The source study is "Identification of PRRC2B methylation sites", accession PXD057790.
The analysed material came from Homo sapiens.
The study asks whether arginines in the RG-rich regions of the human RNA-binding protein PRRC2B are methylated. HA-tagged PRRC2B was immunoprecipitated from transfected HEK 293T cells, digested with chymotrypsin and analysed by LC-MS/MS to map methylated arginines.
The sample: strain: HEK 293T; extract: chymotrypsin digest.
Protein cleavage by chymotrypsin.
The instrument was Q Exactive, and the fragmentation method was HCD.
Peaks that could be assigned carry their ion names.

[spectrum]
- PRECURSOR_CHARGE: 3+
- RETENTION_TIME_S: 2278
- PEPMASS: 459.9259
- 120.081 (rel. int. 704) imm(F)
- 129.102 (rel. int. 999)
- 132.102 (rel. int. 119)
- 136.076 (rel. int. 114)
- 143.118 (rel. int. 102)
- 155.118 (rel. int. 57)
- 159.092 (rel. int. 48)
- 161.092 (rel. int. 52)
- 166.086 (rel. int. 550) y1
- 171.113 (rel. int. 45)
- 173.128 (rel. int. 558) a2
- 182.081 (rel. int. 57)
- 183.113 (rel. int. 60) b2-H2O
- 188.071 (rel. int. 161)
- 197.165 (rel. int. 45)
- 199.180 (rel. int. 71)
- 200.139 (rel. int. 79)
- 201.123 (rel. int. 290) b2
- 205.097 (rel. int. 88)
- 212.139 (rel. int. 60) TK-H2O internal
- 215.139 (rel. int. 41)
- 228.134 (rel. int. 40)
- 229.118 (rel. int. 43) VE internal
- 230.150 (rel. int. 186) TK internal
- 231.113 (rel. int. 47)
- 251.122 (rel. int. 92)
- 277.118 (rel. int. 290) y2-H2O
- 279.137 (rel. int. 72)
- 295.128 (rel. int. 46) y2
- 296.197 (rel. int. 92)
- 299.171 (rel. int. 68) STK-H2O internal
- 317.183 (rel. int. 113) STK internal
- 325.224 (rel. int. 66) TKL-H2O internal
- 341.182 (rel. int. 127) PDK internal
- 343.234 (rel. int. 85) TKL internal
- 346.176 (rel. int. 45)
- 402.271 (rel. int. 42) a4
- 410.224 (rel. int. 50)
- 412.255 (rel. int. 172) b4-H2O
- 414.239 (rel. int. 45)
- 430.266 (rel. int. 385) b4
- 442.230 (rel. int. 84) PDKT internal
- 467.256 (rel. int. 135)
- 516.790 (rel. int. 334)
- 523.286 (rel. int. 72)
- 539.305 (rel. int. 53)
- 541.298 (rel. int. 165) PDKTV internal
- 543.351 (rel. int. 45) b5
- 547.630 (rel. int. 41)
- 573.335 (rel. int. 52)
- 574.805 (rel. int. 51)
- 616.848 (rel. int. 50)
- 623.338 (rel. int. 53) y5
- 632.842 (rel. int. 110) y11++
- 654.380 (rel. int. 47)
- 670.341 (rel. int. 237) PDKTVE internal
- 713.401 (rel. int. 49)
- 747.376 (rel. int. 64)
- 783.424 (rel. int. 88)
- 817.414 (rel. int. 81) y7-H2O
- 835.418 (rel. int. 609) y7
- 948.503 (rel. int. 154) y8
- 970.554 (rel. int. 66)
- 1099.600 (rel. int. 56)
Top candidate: ISTKLPDKTVEF
Confidence in the match: very high
Molecular formula: C63H104N14O20; Theoretical neutral mass: 1376.7551 Da; Explained intensity: 59%; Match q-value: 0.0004; Protein match: A-kinase anchor protein 8 (AKAP8, O43823); Residues: 421-432; Protein's organism: Homo sapiens; Order not shown by the fragments: T3-K4, P6-D7, K8-V10